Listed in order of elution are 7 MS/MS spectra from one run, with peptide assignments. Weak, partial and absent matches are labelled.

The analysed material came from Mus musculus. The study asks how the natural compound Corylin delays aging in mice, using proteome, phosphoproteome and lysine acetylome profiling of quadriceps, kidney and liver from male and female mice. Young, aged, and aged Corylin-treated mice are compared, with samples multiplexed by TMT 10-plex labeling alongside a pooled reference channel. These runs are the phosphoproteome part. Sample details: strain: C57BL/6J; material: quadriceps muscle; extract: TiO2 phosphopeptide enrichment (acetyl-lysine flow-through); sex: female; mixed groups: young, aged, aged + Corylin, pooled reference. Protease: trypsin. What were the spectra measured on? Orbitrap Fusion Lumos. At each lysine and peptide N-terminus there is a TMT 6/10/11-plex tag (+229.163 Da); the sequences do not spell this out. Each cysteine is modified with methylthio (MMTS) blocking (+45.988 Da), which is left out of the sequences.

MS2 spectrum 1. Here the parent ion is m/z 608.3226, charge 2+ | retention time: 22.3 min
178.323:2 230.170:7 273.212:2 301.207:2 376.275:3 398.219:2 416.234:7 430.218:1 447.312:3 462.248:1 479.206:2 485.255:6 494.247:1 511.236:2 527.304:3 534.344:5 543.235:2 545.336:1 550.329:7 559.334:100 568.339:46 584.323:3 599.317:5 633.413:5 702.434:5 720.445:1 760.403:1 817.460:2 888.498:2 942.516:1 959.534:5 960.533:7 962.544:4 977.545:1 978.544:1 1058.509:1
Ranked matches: {"ADS(+79.97)VSAK": "99%"}
Species: Mus musculus
Order taken from the database: none
Fragment annotation: {"559.33": "precursor-H3PO4++", "230.17": "tag ion", "416.23": "b2", "485.26": "b3-H3PO4", "702.43": "y5-H3PO4", "599.32": "precursor-H2O++", "633.41": "y4", "534.34": "y3", "376.28": "y1", "447.31": "y2", "584.32": "b4-H3PO4", "817.46": "y6-H3PO4", "301.21": "b1", "273.21": "a1", "398.22": "b2-H2O"}

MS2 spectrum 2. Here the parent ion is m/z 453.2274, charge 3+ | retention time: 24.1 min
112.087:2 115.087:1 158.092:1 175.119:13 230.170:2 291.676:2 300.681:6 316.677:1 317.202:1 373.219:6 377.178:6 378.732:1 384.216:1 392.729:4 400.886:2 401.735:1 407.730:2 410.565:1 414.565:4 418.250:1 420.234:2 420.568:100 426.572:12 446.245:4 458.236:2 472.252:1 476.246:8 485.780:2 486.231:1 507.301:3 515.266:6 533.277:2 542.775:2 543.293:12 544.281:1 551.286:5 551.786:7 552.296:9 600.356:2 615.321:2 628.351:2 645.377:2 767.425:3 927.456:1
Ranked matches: {"SES(+79.97)LRVSDR": "99%"}
Order taken from the database: S7-D8
Fragment annotation: {"420.57": "precursor-H3PO4+++", "175.12": "y1", "543.29": "b8-H3PO4++", "476.25": "y4", "377.18": "y3", "373.22": "y6++", "515.27": "b3-H3PO4", "446.25": "b2", "392.73": "b5-H3PO4++", "615.32": "y5-NH3", "407.73": "y7-H3PO4++", "112.09": "R-NH3 immonium", "628.35": "b4-H3PO4", "230.17": "tag ion", "485.78": "b7-H3PO4++", "458.24": "y4-H2O", "418.25": "a2", "158.09": "y1-NH3", "317.20": "b1", "316.68": "y5++", "472.25": "y8-H3PO4++"}

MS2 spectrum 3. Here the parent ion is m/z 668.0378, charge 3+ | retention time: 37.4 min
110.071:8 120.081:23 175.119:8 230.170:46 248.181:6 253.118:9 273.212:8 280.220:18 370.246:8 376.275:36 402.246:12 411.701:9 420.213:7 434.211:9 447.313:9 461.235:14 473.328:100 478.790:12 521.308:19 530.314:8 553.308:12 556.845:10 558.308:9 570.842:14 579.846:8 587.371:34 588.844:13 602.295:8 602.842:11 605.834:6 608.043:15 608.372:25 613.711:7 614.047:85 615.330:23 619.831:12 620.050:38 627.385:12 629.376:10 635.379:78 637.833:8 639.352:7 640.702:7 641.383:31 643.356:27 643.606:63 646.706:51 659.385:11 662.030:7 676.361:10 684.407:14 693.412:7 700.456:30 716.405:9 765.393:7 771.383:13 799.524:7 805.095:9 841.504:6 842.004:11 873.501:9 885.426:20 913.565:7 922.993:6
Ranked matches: {"KM(+15.99)S(+79.97)TSNVLNPK": "90%"}
Species: Mus musculus
Order taken from the database: K1-S5
Fragment annotation: {"473.33": "y2", "635.38": "precursor-H3PO4+++", "646.71": "precursor-CH4SO+++", "230.17": "tag ion", "376.28": "y1", "587.37": "y3", "700.46": "y4", "553.31": "b6-H3PO4++", "402.25": "b3-H3PO4++", "602.84": "b7-H3PO4++", "659.39": "b8-H3PO4++", "716.41": "b9-H3PO4++", "602.30": "b6++", "765.39": "b9++", "913.57": "y6", "799.52": "y5", "662.03": "precursor-H2O+++"}

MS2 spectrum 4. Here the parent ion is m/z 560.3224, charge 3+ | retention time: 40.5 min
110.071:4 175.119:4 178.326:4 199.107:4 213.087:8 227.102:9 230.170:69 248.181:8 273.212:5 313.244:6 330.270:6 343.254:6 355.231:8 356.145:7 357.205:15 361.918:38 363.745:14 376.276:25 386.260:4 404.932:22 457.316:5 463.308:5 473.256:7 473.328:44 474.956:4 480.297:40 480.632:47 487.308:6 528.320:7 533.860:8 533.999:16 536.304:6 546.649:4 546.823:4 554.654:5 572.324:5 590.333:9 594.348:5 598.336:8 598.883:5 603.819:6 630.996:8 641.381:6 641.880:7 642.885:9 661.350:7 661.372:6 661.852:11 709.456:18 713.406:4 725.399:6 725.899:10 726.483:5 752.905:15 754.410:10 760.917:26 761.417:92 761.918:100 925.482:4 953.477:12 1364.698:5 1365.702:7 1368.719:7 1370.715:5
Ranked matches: {"QDVINT(+79.97)LLPK": "65%"}
Fragment annotation: {"230.17": "tag ion", "473.33": "y2", "376.28": "y1", "473.26": "b2", "661.37": "y9++", "572.32": "b3"}

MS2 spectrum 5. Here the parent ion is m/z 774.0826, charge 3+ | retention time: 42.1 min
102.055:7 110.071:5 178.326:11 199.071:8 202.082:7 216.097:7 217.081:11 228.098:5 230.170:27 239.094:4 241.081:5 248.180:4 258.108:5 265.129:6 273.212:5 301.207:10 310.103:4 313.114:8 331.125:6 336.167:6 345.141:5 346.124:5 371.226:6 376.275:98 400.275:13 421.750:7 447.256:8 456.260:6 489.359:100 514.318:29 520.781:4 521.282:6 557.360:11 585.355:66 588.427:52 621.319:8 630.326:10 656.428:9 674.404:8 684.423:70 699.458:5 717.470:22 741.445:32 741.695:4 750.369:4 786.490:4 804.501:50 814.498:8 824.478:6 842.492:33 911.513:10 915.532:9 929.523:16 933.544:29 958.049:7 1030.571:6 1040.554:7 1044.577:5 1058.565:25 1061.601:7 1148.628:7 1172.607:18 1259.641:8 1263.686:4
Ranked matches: {"AVNAVGTSENSQESEVIK": "99%"}
Species: Mus musculus
Order taken from the database: none
Fragment annotation: {"489.36": "y2", "376.28": "y1", "684.42": "b5", "585.36": "b4", "588.43": "y3", "804.50": "y5", "842.49": "b7", "741.45": "b6", "933.54": "y6", "514.32": "b3", "230.17": "tag ion", "1058.57": "b9", "717.47": "y4", "1172.61": "b10", "929.52": "b8", "400.28": "b2", "217.08": "int. SE", "557.36": "a4", "911.51": "b8-H2O", "301.21": "b1", "656.43": "a5", "915.53": "y6-H2O", "199.07": "int. SE-H2O", "313.11": "int. SEN-H2O", "814.50": "a7", "1259.64": "b11", "202.08": "int. NS", "216.10": "int. SQ", "1040.55": "b9-H2O", "102.06": "E immonium", "1061.60": "y7", "1148.63": "y8", "1030.57": "a9", "824.48": "b7-H2O", "331.13": "int. SEN", "1044.58": "y7-NH3", "258.11": "int. QE", "345.14": "int. SQE", "273.21": "a1", "699.46": "y4-H2O", "346.12": "int. ESE", "786.49": "y5-H2O"}

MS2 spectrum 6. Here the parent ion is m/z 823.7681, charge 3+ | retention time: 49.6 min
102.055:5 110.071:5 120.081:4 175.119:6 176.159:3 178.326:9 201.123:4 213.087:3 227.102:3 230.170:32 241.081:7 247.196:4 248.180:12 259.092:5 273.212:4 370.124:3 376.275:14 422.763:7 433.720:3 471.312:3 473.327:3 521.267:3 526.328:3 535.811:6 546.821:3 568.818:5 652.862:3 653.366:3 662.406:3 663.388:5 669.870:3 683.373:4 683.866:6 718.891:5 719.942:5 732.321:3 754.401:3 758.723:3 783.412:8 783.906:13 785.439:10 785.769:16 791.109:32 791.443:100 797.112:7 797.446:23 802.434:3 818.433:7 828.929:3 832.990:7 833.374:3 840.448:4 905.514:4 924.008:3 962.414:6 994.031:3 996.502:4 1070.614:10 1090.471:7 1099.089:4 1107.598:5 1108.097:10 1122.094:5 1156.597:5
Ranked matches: {"RAS(+79.97)LEIGESFPEGTKGPR": "90%"}
Species: Mus musculus
Order taken from the database: R1-E5, I6-E8, S9-F10, P11-E12, G13-P17
Fragment annotation: {"230.17": "tag ion", "791.11": "precursor-H3PO4+++", "1070.61": "y8", "422.76": "y6++", "175.12": "y1", "535.81": "y8++", "102.06": "E immonium", "120.08": "F immonium", "802.43": "y13++", "653.37": "y10++ M+1", "526.33": "b3-H3PO4", "652.86": "y10++", "433.72": "b5++"}

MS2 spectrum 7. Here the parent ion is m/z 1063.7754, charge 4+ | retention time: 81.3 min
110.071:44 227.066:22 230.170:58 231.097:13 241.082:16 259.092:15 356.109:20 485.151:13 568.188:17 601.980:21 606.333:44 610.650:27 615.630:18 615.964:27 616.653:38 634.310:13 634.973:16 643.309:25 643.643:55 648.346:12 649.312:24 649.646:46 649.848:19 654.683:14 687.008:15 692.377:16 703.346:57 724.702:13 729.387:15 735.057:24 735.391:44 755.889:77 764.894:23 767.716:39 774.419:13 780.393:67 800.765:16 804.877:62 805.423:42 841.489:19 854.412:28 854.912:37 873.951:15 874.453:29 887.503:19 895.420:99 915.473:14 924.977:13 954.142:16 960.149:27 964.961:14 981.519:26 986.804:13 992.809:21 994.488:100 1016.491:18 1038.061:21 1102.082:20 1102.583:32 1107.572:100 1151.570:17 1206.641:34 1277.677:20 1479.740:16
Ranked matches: {"GEATDLLRGS(+79.97)SPDVHTLLEITEESDAVLVDKSDSD": "70%", "GEATDLLRGSS(+79.97)PDVHTLLEITEESDAVLVDKSDSD": "20%", "GEAT(+79.97)DLLRGSSPDVHTLLEITEESDAVLVDKSDSD": "5%"}
Species: Mus musculus
Fragment annotation for the first candidate: {"1107.57": "y8", "994.49": "y7", "895.42": "y6", "755.89": "b13-H3PO4++", "780.39": "y5", "804.88": "b13++", "230.17": "tag ion", "703.35": "b5", "649.65": "b16+++ M+1", "606.33": "b10-H3PO4++", "110.07": "H immonium", "767.72": "b19+++", "854.91": "b14++ M+1", "1206.64": "y9", "1102.58": "b19-H3PO4++ M+1", "874.45": "b15-H3PO4++ M+1", "854.41": "b14++", "615.96": "b15+++ M+1", "649.31": "b16+++", "1102.08": "b19-H3PO4++", "1277.68": "y10", "649.85": "b11-H3PO4++", "615.63": "b15+++", "241.08": "int. EE-H2O", "1479.74": "y12", "873.95": "b15-H3PO4++", "259.09": "int. EE", "687.01": "b17+++", "724.70": "b18+++", "231.10": "int. TE"}